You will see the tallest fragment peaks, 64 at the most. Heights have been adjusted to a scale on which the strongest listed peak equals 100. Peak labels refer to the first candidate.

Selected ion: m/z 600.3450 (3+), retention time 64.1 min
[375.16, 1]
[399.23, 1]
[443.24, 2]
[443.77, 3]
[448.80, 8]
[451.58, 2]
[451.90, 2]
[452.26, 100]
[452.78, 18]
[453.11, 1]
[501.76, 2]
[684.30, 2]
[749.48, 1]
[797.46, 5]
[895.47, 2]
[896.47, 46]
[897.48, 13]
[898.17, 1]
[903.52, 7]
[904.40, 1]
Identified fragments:
452.26: y(6)(2+)
896.47: b(5)
897.48: b(5) M+1
448.80: b(5)(2+)
903.52: y(6)
797.46: b(4)
501.76: y(7)(2+)
904.40: y(6) M+1
Candidates, best first:
1. (tmtpro)-SYEIVPGPSNK(tmtpro) (secure, 99%)
Molecular formula: C69[13C]14H133N15[15N]4O24
Explained intensity: 84%
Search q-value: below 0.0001
From protein: Amine oxidase (KY5_6313, A0A291QHY4)
Precursor neutral mass: 1798.013 Da
Residues whose order the peaks leave open: S1-I4, P6-K11

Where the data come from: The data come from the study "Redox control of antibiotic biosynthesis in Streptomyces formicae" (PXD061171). The sample comes from Streptomyces formicae. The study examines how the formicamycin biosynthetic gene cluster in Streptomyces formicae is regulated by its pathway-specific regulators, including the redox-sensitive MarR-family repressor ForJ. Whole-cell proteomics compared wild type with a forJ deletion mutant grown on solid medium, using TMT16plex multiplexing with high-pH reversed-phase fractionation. Sample conditions: material: whole-cell biomass; medium: SFM agar; time: 5 days growth. For digestion, trypsin was used. Measured on Orbitrap Eclipse (CID). Fragment masses are of low resolution, good to about 0.5 m/z.